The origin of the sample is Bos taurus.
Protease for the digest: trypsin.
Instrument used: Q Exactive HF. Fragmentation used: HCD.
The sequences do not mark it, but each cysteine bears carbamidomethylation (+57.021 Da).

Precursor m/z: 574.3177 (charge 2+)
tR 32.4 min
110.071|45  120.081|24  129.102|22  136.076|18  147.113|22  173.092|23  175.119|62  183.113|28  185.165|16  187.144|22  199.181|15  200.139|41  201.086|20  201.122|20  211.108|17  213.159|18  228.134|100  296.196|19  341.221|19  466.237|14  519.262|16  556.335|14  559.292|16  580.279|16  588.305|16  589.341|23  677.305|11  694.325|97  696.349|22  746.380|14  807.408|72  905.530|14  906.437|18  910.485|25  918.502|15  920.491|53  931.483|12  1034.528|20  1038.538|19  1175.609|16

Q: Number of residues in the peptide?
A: 9 residues in total.

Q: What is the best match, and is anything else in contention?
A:
1) LNLLNNYQR: secure

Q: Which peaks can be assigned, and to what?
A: 228.13 b2; 694.33 y5; 807.41 y6; 175.12 y1; 920.49 y7; 200.14 a2; 1034.53 y8; 341.22 b3; 136.08 immonium Y; 211.11 b2-NH3; 580.28 y4; 466.24 y3; 677.31 y5-NH3

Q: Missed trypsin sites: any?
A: None were missed.